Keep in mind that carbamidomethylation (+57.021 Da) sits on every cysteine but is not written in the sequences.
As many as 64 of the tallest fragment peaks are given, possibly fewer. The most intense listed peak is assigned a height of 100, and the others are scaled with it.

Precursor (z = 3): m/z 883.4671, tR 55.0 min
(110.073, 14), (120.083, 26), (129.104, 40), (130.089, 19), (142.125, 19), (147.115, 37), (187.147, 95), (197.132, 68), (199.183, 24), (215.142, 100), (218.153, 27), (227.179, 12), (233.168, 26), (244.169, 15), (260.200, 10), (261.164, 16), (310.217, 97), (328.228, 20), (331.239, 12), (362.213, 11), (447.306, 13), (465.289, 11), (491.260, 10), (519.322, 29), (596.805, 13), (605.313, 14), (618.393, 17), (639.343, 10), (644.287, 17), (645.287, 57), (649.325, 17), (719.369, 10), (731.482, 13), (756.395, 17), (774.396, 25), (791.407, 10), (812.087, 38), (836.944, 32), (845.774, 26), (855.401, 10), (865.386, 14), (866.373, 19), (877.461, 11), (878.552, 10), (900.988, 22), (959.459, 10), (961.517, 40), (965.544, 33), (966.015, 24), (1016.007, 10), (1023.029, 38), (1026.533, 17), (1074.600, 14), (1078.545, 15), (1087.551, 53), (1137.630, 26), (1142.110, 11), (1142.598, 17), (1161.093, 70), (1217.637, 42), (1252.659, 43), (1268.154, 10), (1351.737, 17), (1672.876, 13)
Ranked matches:
- ITLFEDEKPSHVDGDSFLVSTLAK, probability 0.99
PTMs: none
Chemical formula: C119H186N28O40
Calculated monoisotopic mass: 2647.3381 Da
Matched intensity: 73%
Bond coverage: 18 of 23
Measured neutral mass: 2647.379 Da
Stretches of unproven order: P9-H11, G14-S16, S20-T21
Peak assignments:
imm. H: 110.073
imm. F: 120.083
y1-H2O+: 129.104
y1-NH3+: 130.089
y1+: 147.115
a2+: 187.147
b2-H2O+: 197.132
b2+: 215.142
y2+: 218.153
internal LF-CO: 233.168
internal LF: 261.164
b3-H2O+: 310.217
b3+: 328.228
y3+: 331.239
internal TLF: 362.213
internal TLFE: 491.260
y5+: 519.322
y6+: 618.393
b6+: 719.369
y7+: 731.482
y21+++: 774.396
y22+++: 812.087
y16++: 836.944
y23+++: 845.774
prec-H2O+++: 877.461
y8+: 878.552
y17++: 900.988
b17++: 959.459
b18++: 1016.007
y19++: 1023.029
y20-H2O++: 1078.545
y20++: 1087.551
y11+: 1137.630
b10-H2O+: 1142.598
y21++: 1161.093
y22++: 1217.637
y12+: 1252.659
y23++: 1268.154
y13+: 1351.737
y16+: 1672.876

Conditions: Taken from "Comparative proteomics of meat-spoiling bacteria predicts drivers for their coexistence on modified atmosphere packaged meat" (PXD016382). Experimental condition: material: bacterial cells; medium: meat simulation medium; time: exponential growth phase. The protease here was trypsin. Peptides were fragmented with HCD and the spectra were recorded on Q Exactive HF-X.